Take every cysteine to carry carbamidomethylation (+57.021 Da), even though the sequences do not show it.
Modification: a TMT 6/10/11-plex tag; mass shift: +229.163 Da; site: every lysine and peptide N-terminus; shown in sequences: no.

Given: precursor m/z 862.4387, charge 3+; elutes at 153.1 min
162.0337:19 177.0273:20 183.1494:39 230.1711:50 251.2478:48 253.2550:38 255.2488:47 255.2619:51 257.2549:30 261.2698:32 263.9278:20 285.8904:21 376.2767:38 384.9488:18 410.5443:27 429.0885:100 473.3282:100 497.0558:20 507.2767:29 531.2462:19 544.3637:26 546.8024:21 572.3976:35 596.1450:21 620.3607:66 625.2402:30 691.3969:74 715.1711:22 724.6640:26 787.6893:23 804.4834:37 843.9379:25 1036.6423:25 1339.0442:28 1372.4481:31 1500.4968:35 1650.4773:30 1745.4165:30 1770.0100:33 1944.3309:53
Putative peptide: YNLALEEDCM(ox)FGDPIVPK - 90%
Modifications: oxidation on M10
Mass error: -0.6 ppm
Share of listed intensity explained: 30%
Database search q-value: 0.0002
Protein match: Cathepsin Z (A0A3Q2CNV9)
Residues: 277-294
Measured neutral mass: 2584.294 Da
Interpreted peaks:
376.28 → y1
473.33 → y2
572.40 → y3
507.28 → b2
620.36 → b3
691.40 → b4
804.48 → b5
230.17 → whole tag

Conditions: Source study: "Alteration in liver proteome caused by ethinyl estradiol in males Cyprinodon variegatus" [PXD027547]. organism=Cyprinodon variegatus. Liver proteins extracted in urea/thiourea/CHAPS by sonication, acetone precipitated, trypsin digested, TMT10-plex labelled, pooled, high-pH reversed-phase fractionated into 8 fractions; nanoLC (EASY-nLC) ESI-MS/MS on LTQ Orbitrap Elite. Protease for the digest: trypsin. Analysis was carried out on LTQ Orbitrap Elite.